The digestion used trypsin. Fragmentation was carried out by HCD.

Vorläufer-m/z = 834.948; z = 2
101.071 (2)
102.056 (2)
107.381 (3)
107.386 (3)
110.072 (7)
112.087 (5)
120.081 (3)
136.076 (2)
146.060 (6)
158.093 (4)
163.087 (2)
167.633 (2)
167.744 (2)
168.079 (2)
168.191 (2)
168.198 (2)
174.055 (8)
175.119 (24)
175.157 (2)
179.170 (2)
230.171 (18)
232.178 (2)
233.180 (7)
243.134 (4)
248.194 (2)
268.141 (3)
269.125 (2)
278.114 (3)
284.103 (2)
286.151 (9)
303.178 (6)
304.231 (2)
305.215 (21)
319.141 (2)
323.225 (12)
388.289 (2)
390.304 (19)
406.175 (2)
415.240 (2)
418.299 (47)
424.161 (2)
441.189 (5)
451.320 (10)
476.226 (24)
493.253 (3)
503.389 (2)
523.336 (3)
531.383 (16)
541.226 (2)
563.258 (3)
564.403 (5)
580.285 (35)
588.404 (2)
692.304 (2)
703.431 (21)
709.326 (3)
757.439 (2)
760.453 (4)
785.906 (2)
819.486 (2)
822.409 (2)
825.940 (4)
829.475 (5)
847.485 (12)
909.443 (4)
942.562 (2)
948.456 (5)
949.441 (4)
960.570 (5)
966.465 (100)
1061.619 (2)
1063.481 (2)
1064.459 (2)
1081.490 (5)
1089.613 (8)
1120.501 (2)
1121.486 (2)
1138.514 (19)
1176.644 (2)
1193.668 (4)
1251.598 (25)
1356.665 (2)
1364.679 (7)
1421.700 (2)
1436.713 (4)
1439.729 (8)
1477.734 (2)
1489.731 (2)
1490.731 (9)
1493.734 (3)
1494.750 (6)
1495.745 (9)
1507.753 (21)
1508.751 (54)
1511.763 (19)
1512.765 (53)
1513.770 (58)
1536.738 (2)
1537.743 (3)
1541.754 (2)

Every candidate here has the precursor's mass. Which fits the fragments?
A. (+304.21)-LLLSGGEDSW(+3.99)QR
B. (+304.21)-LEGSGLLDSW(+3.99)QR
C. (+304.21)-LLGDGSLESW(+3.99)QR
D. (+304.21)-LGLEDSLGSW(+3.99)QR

The peptide is (+304.21)-LLGDGSLESW(+3.99)QR (C). b and y ions matched: 12 for A, 9 for B, 20 for C and 11 for D.

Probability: 90%
Assigned peaks: {"101.071": "immonium Q", "102.056": "immonium E", "112.087": "immonium R-NH3", "158.093": "y1-NH3", "175.119": "y1", "243.134": "internal LE", "278.114": "internal SW(+3.99)", "286.151": "y2-NH3", "303.178": "y2", "305.215": "intact tag", "319.141": "internal W(+3.99)Q", "390.304": "a1", "406.175": "internal SW(+3.99)Q", "418.299": "b1", "476.226": "y3-NH3", "493.253": "y3", "503.389": "a2", "531.383": "b2", "563.258": "y4-NH3", "580.285": "y4", "588.404": "b3", "692.304": "y5-NH3", "703.431": "b4", "709.326": "y5", "760.453": "b5", "819.486": "a6", "822.409": "y6", "825.940": "precursor-H2O++", "829.475": "b6-H2O", "847.485": "b6", "909.443": "y7", "942.562": "b7-H2O", "948.456": "y8-H2O", "949.441": "y8-NH3", "960.570": "b7", "966.465": "y8", "1061.619": "a8", "1063.481": "y9-H2O", "1064.459": "y9-NH3", "1081.490": "y9", "1089.613": "b8", "1120.501": "y10-H2O", "1121.486": "y10-NH3", "1138.514": "y10", "1176.644": "b9", "1251.598": "y11"}